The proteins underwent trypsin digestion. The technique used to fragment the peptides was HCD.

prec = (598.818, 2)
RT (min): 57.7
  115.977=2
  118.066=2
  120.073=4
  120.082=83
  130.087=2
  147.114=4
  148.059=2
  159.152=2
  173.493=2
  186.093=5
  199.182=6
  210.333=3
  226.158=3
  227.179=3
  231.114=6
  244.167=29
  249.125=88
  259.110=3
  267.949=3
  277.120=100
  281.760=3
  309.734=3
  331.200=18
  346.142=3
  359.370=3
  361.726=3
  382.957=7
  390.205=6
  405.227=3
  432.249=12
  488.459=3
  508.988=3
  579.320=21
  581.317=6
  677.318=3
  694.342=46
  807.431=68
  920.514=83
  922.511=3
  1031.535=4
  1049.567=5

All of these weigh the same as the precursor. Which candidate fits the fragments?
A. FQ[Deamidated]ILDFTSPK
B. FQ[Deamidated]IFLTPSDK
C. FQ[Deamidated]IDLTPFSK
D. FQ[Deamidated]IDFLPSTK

Candidate A. The number of matched b and y ions is 11 for A, 6 for B, 7 for C and 7 for D.

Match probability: 99%
Peak assignments:
147.11	y1
244.17	y2
331.20	y3
432.25	y4
579.32	y5
694.34	y6
807.43	y7
920.51	y8
1049.57	y9
277.12	b2
390.21	b3
130.09	y1-NH3
226.16	y2-H2O
677.32	y6-NH3
259.11	b2-H2O
249.13	a2
199.18	IL-CO internal
227.18	IL internal
120.08	immonium F